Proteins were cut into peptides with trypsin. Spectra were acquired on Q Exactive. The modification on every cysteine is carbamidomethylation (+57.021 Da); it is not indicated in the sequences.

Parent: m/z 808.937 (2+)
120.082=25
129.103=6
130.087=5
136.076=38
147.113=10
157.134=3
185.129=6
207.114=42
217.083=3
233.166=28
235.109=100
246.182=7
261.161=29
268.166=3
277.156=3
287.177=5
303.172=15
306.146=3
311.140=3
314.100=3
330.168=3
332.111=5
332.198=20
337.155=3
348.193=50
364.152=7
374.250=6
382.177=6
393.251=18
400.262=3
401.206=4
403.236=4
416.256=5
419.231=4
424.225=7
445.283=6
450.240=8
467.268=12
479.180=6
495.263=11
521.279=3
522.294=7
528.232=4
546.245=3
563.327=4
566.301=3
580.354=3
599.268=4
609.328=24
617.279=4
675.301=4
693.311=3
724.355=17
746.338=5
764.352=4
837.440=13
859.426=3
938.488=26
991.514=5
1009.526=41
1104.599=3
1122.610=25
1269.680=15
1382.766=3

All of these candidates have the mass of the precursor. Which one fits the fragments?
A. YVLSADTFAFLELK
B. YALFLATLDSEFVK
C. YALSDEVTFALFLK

B: YALFLATLDSEFVK.

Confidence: secure
Ions assigned: y1+ at 147.113, y2+ at 246.182, y3+ at 393.251, y4+ at 522.294, y5+ at 609.328, y6+ at 724.355, y7+ at 837.440, y8+ at 938.488, y9+ at 1009.526, y10+ at 1122.610, y11+ at 1269.680, y12+ at 1382.766, b2+ at 235.109, b3+ at 348.193, b4+ at 495.263, y1-H2O+ at 129.103, y1-NH3+ at 130.087, y9-H2O+ at 991.514, y10-H2O+ at 1104.599, a2+ at 207.114, a4+ at 467.268, int(AL-CO) at 157.134, int(AL) at 185.129, int(SE) at 217.083, int(LF-CO) at 233.166, int(LF) at 261.161, int(DSE-H2O) at 314.100, int(TLD) at 330.168, int(DSE) at 332.111, int(ALF) at 332.198, int(SEF) at 364.152, int(ATLD) at 401.206, int(ALFL) at 445.283, int(DSEF) at 479.180, imm(F) at 120.082, imm(Y) at 136.076